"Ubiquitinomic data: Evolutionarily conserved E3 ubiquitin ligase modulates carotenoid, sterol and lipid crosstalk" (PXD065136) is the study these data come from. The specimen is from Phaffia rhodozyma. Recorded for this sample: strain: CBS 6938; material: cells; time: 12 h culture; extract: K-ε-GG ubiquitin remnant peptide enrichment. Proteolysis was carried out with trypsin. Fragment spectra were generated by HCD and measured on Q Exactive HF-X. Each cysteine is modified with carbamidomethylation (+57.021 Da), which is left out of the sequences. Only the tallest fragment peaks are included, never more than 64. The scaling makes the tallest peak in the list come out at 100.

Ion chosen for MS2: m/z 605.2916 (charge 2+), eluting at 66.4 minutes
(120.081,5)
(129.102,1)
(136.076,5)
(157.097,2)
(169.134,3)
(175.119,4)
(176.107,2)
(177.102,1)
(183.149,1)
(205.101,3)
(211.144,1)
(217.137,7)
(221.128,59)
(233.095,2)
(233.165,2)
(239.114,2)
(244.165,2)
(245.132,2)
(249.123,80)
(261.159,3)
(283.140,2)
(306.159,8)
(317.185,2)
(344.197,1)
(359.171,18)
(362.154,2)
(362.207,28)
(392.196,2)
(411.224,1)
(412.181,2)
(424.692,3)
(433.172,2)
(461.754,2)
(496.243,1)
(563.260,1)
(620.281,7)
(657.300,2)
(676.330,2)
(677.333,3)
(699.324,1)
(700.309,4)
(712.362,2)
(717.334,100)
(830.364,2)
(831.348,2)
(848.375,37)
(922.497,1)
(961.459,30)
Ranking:
* TFIMPGQEMR | secure
PTMs: none | Calculated mass: 1208.5682 Da | Precursor error: +0.4 ppm | Matched intensity: 90% | Backbone bonds with an ion: 7 of 9 | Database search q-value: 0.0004 | Protein match: Glutamate--tRNA ligase, mitochondrial (A0A0F7SPN7) | Location: 875-884 | Measured neutral mass: 1208.569 Da
Peak annotations:
- 120.081: immonium F
- 175.119: y1
- 217.137: internal IM-CO
- 221.128: a2
- 233.165: internal FI-CO
- 245.132: internal IM
- 249.123: b2
- 261.159: internal FI
- 283.140: internal PGQ
- 306.159: y2
- 344.197: b3-H2O
- 359.171: y6²⁺
- 362.207: b3
- 412.181: internal PGQE
- 424.692: y7²⁺
- 563.260: y4
- 620.281: y5
- 699.324: y6-H2O
- 700.309: y6-NH3
- 717.334: y6
- 830.364: y7-H2O
- 831.348: y7-NH3
- 848.375: y7
- 961.459: y8